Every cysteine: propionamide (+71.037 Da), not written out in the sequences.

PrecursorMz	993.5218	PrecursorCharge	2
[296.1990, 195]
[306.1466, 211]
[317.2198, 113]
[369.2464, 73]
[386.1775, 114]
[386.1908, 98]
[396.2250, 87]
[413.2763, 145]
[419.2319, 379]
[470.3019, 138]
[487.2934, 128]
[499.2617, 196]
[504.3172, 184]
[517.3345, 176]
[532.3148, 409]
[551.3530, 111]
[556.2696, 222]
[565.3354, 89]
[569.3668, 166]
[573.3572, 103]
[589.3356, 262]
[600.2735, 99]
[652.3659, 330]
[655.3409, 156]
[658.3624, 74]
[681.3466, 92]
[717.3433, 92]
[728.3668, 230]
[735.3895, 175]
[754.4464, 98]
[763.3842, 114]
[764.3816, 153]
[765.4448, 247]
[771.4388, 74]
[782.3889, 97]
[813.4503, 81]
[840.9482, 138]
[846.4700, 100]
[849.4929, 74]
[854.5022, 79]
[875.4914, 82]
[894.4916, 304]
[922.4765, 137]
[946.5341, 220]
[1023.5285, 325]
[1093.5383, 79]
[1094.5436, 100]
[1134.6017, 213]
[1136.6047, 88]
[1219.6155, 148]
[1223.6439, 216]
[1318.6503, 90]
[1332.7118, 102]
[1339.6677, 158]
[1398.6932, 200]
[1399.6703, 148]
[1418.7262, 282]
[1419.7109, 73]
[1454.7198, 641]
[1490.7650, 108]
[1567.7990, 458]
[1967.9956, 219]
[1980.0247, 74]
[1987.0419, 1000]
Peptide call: AAYLLGCSLEELSSAIFK
Assignment confidence: 99%
Mods: only the fixed ones; Elemental formula: C90H144N20O28S; Theoretical neutral mass: 1985.0180 Da; Precursor error: +5.6 ppm; Explained intensity: 41%; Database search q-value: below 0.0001; Protein: Unconventional myosin-XVIIIa (MYO18A, Q92614); Neutral mass: 1985.029 Da
Marked peaks: 306.15 = b3 | 419.23 = b4 | 504.32 = a5 | 532.31 = b5 | 565.34 = y5 | 589.34 = b6 | 652.37 = y6 | 735.39 = a7 | 763.38 = b7 | 765.44 = y7 | 840.95 = y15++ | 894.49 = y8 | 922.48 = y16++ | 1023.53 = y9 | 1136.60 = y10 | 1223.64 = y11 | 1454.72 = y13 | 1567.80 = y14

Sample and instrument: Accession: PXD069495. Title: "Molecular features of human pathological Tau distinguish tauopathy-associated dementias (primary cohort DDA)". In terms of species, the sample is from Homo sapiens. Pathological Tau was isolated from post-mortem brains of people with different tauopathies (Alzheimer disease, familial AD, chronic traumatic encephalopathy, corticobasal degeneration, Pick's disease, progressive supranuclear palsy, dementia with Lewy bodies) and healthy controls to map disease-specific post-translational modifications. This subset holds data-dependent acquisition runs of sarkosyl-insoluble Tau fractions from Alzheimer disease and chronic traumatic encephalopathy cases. Recorded for this sample: material: cerebral cortex; clinical group: chronic traumatic encephalopathy; extract: sarkosyl-insoluble fraction. Peptides were produced with trypsin as the protease. Acquired on timsTOF Pro.